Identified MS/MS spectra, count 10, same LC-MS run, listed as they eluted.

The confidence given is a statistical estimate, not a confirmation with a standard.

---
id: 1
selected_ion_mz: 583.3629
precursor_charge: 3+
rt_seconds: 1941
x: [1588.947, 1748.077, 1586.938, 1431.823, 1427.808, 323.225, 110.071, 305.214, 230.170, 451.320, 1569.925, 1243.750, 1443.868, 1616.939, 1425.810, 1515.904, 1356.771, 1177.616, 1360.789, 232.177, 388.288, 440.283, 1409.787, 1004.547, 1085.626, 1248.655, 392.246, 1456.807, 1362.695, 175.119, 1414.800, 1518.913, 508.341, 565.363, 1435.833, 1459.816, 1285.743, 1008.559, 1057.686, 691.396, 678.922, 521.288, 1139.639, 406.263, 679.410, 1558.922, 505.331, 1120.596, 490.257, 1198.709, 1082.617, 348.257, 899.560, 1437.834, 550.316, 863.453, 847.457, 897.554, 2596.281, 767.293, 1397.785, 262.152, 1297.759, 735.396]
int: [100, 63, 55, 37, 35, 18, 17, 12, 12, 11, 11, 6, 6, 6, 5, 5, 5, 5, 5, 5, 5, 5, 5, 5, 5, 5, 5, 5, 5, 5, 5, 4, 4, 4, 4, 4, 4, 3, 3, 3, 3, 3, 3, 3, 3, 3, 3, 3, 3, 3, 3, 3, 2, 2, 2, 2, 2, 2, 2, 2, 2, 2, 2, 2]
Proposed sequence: (+304.21)-SIGESSK(+304.21)K(+304.21)
Confidence: 90%
Lower-ranked matches: none close
Precursor neutral mass: 1747.067 Da
Peak labels:
305.21  intact tag
392.25  b1
451.32  y1
505.33  b2
678.92  y7^2
691.40  b4
1057.69  y4
1243.75  y6
1297.76  b7
1748.08  p

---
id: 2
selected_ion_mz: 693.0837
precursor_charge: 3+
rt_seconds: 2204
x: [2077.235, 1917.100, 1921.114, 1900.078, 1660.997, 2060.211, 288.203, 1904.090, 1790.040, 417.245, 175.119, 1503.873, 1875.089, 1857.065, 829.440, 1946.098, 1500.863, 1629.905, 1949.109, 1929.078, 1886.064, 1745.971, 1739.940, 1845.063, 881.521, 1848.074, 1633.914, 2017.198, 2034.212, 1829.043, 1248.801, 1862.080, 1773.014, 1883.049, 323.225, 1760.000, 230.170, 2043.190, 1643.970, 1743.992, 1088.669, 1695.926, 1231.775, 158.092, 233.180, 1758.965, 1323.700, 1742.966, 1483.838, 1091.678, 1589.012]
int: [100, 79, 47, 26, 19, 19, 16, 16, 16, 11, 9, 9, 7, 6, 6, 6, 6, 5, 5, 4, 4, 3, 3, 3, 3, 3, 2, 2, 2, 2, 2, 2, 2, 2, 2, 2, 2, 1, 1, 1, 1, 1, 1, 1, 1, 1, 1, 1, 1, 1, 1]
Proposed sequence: (+304.21)-K(+304.21)LNQRPTVDELR
Confidence: 90%
Lower-ranked matches: none close
Precursor neutral mass: 2076.229 Da
Peak labels:
158.09  y1-17
175.12  y1
288.20  y2
417.25  y3
829.44  y7
1231.78  b5-17
1248.80  b5
1323.70  y11-17
1643.97  b9-17
1661.00  b9
1773.01  b10-17
1790.04  b10
2077.24  p

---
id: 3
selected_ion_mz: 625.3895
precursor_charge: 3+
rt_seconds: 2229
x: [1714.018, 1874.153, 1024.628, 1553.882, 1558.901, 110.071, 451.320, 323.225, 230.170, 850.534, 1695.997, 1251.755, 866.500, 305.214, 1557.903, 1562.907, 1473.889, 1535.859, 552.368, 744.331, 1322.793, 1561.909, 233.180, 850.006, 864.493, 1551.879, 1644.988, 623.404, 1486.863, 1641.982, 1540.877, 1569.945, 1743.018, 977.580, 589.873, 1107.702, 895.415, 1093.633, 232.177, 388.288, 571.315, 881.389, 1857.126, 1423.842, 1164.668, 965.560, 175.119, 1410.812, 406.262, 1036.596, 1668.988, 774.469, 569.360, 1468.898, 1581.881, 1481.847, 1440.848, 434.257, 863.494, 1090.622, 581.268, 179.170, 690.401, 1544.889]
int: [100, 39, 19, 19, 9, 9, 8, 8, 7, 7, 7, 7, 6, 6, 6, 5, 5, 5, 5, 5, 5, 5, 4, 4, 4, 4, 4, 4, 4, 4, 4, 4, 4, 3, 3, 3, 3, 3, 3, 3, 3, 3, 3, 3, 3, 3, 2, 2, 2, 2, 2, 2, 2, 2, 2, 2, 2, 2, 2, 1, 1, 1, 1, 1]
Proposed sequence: (+304.21)-TK(+304.21)ADINATK(+304.21)
Confidence: 99%
Lower-ranked matches: none close
Protein: Similar to paraneoplastic antigen (Predicted) (Cdr2l, A6HKM0)
Protein positions: 451-459
Precursor neutral mass: 1873.147 Da
Peak labels:
305.21  intact tag
406.26  b1
451.32  y1
552.37  y2
569.36  b5^2
623.40  y3
850.53  y5
965.56  y6
1024.63  b4
1036.60  y7
1251.76  b6
1322.79  b7
1423.84  b8
1468.90  y8
1874.15  p

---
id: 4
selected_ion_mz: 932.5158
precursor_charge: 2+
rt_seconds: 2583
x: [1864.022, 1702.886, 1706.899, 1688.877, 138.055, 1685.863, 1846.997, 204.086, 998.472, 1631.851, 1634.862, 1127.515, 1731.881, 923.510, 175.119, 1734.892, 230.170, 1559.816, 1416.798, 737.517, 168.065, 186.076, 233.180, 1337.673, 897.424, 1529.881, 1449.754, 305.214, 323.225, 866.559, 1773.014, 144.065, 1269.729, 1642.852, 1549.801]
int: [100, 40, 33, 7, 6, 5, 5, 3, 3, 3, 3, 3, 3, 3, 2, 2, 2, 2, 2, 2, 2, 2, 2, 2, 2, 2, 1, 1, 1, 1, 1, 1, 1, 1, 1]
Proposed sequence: (+304.21)-K(+304.21)ETGASSFLC(+57.02)R
Confidence: 90%
Lower-ranked matches: none close
Protein: Tripeptidyl-peptidase 2 (Tpp2, Q64560)
Protein positions: 19-29
Precursor neutral mass: 1863.017 Da
Peak labels:
175.12  y1
305.21  intact tag
737.52  b1
866.56  b2
897.42  y8
923.51  p-18^2
998.47  y9
1127.52  y10
1269.73  b7
1416.80  b8
1529.88  b9
1864.02  p

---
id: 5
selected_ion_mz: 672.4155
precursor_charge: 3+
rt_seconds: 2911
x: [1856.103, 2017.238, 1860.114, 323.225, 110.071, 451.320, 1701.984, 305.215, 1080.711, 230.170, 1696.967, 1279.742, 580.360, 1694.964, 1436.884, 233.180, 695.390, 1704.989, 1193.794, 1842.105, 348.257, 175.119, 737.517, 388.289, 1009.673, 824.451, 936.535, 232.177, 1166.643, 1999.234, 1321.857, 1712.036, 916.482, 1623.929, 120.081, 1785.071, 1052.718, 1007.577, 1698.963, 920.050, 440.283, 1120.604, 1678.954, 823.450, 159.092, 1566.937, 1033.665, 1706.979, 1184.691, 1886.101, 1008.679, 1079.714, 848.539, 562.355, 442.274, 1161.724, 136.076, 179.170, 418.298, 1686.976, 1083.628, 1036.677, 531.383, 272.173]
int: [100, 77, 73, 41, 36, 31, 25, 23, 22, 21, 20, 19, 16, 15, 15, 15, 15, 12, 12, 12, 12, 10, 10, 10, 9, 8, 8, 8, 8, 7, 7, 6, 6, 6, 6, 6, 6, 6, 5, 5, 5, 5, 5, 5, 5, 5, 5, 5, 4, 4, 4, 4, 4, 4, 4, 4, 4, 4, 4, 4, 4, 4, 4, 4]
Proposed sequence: (+304.21)-K(+304.21)LGTALQDEK(+304.21)
Confidence: 90%
Lower-ranked matches: none close
Precursor neutral mass: 2014.225 Da
Peak labels:
305.22  intact tag
451.32  y1
562.36  y2-18
580.36  y2
695.39  y3
737.52  b1
823.45  y4
936.54  y5
1007.58  y6
1008.68  b4
1079.71  b5

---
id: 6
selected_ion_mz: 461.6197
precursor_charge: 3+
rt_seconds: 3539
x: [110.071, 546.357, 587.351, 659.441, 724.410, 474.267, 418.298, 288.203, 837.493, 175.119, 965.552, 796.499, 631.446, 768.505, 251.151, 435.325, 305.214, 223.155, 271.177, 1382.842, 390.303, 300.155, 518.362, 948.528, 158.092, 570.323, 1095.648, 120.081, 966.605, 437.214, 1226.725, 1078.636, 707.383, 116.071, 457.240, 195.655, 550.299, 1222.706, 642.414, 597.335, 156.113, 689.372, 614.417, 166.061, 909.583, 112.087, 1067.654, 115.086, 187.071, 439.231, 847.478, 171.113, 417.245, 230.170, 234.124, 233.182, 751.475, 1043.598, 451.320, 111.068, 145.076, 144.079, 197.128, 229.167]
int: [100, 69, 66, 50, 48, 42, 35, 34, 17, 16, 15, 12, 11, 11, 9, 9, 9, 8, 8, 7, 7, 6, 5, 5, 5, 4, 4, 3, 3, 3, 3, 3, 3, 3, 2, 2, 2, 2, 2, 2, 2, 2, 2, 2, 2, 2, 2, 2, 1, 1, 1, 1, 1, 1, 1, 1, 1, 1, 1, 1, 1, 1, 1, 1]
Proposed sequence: (+304.21)-LQLHLGEIR
Confidence: 99%
Lower-ranked matches: none close
Protein: Coiled-coil domain containing 85A (Ccdc85a, A0ABK0LS67)
Protein positions: 76-84
Precursor neutral mass: 1381.837 Da
Peak labels:
110.07  H immonium
112.09  R-17 immonium
158.09  y1-17
171.11  internal LG
175.12  y1
187.07  internal GE
223.16  internal LH-28
251.15  internal LH
271.18  y2-17
288.20  y2
300.16  internal LGE
305.21  intact tag
390.30  a1
417.25  y3
418.30  b1
437.21  internal HLGE
457.24  y4-17
474.27  y4
518.36  a2
546.36  b2
570.32  y5-17
587.35  y5
631.45  a3
642.41  b3-17
659.44  b3
707.38  y6-17
724.41  y6
768.51  a4
796.50  b4
837.49  y7
909.58  b5
948.53  y8-17
965.55  y8
966.61  b6
1067.65  a7
1095.65  b7
1382.84  p

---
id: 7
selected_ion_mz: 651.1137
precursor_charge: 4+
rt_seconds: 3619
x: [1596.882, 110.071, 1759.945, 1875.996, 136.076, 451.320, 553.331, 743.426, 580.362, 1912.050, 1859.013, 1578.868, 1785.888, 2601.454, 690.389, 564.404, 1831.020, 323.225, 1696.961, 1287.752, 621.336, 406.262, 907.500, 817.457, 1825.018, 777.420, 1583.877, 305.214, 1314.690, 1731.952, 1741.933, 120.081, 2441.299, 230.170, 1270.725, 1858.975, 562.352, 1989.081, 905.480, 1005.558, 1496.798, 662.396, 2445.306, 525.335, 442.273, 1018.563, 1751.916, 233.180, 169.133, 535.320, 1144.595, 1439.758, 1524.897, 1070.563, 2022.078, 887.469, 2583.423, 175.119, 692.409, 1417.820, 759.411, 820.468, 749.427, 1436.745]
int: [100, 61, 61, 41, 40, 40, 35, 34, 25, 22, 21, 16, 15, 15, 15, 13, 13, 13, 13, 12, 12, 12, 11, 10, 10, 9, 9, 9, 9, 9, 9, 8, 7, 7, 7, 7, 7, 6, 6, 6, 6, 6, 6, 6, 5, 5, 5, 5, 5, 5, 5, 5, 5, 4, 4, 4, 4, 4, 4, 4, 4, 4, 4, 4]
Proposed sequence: (+304.21)-TFHSQLLRPPDYVYEK(+304.21)
Confidence: 99%
Lower-ranked matches: none close
Protein: Transmembrane protein 132B (Tmem132b, A0A0G2K3D9)
Protein positions: 992-1007
Precursor neutral mass: 2600.426 Da
Peak labels:
110.07  H immonium
120.08  F immonium
136.08  Y immonium
305.21  intact tag
406.26  b1
451.32  y1
525.34  a2
535.32  b2-18
553.33  b2
562.35  y2-18
580.36  y2
662.40  a3
690.39  b3
743.43  y3
749.43  a4
759.41  b4-18
777.42  b4
887.47  b5-18
905.48  b5
1005.56  y5
1018.56  b6
1270.73  b8-17
1287.75  b8
1314.69  y8
1578.87  b11-18
1583.88  y10
1596.88  b11
1696.96  y11
1731.95  a12
1741.93  b12-18
1759.95  b12
1825.02  y12
1831.02  a13
1859.01  b13
1912.05  y13
2022.08  b14

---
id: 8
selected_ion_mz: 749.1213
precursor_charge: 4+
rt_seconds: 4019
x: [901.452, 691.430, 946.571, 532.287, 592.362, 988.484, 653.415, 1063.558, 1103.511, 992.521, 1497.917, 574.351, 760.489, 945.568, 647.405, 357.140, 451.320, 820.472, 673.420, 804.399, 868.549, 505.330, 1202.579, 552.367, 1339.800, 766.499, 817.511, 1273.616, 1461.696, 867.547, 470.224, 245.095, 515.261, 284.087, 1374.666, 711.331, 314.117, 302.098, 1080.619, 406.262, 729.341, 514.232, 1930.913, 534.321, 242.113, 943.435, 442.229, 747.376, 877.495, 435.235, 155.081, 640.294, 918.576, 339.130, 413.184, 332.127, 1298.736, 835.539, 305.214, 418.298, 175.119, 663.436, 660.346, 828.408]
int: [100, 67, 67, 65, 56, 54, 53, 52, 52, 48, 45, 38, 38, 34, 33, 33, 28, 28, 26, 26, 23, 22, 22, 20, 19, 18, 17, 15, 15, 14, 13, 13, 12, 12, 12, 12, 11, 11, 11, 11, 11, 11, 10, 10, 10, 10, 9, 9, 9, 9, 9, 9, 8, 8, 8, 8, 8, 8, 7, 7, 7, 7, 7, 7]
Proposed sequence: (+304.21)-TVSVEGDAPGSDLSTAVDSPGSQPPYR
Confidence: 99%
Lower-ranked matches: none close
Protein: IQ motif and Sec7 domain ArfGEF 2 (Iqsec2, A0A8I6GKX8)
Protein positions: 244-270
Precursor neutral mass: 2992.456 Da
Peak labels:
155.08  internal PG
175.12  y1
242.11  internal PGS
284.09  internal EGD-18
302.10  internal EGD
305.21  intact tag
357.14  internal PGSD
406.26  b1
435.24  y3
442.23  y8-18^2
470.22  internal PGSDL
505.33  b2
515.26  y4-17
532.29  y4
574.35  b3-18
592.36  b3
660.35  y5
663.44  a4
673.42  b4-18
691.43  b4
747.38  y6
804.40  y7
820.47  b5
877.50  b6
901.45  y8
988.48  y9
992.52  b7
1063.56  b8
1103.51  y10
1202.58  y11
1273.62  y12
1374.67  y13
1461.70  y14
1930.91  y19
Probably co-isolated: (+304.21)-QTIIGQPM(+15.99)SVTITTK(+304.21) (3+, m/z 748.10): y1 451.32, b2 534.32, y2 552.37, b3 647.41, y3 653.42, b4 760.49, y4 766.50, b5 817.51, y5 867.55, b6 945.57

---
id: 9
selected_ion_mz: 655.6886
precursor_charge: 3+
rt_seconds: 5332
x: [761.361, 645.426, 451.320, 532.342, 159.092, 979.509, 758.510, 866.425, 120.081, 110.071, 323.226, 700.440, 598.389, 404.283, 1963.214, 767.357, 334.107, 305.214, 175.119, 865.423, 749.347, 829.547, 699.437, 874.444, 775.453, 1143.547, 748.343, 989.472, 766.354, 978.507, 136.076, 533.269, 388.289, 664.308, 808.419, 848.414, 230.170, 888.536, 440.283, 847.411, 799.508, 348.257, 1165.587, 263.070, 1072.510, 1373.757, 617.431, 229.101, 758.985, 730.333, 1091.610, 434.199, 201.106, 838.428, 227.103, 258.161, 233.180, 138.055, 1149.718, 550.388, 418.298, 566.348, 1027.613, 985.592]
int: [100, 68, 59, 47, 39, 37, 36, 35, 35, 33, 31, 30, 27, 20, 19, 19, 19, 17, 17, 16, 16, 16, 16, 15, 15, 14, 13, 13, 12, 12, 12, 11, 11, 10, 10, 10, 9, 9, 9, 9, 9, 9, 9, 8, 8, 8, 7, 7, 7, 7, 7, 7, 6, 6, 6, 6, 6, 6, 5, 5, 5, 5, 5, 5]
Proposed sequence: (+304.21)-VQLIAM(+15.99)DLPMVSGDR
Confidence: 99%
Lower-ranked matches: none close
Precursor neutral mass: 1964.044 Da
Peak labels:
175.12  y1
305.21  intact tag
334.11  internal AM(+15.99)D
404.28  b1
434.20  y4
532.34  b2
533.27  y5
617.43  a3
645.43  b3
664.31  y6
758.51  b4
761.36  y7
829.55  b5
874.44  y8
989.47  y9
1027.61  b7-64
1072.51  y10-64
1091.61  b7
1143.55  y11-64

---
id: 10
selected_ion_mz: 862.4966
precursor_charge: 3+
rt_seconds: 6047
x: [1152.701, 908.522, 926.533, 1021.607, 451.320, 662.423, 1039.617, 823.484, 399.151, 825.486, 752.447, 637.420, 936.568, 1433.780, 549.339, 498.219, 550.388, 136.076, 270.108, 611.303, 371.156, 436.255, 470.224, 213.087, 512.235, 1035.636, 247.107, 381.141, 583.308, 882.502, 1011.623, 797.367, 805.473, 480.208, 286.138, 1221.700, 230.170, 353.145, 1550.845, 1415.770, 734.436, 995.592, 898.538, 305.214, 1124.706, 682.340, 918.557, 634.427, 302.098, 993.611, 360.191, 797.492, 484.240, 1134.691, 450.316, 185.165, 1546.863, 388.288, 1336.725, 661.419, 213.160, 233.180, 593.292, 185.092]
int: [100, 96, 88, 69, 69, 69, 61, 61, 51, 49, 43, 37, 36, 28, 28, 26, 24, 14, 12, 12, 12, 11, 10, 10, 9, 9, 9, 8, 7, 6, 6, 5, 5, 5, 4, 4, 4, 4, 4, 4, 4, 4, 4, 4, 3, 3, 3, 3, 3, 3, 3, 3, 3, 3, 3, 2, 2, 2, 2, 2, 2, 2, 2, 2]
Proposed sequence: (+304.21)-MLIYTILPDGEVIADSVK(+304.21)
Confidence: 99%
Lower-ranked matches: none close
Precursor neutral mass: 2584.468 Da
Peak labels:
136.08  Y immonium
185.09  internal PD-28
185.17  internal VI-28
213.09  internal PD
213.16  internal VI
270.11  internal PDG
286.14  internal GEV
302.10  internal DGE
305.21  intact tag
399.15  internal PDGE
436.26  b1
451.32  y1
498.22  internal PDGEV
549.34  b2
550.39  y2
611.30  internal PDGEVI
634.43  a3
637.42  y3
662.42  b3
734.44  y4-18
752.45  y4
797.49  a4
805.47  y5-18
823.48  y5
825.49  b4
898.54  a5
908.52  b5-18
918.56  y6-18
926.53  b5
936.57  y6
1011.62  a6
1021.61  b6-18
1035.64  y7
1039.62  b6
1124.71  a7
1134.69  b7-18
1152.70  b7
1221.70  y9
1336.73  y10
1415.77  y11-18
1433.78  y11
1546.86  y12
1550.85  b11

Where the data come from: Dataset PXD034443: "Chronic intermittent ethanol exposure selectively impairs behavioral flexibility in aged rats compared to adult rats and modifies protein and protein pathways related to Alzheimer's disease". The analysed material came from Rattus norvegicus. The sample: material: hippocampus; time: aged (70 weeks old at start); tmt mix: ethanol gavage and water gavage rats; fraction: 11. Digest: trypsin. The instrument used was Q Exactive HF.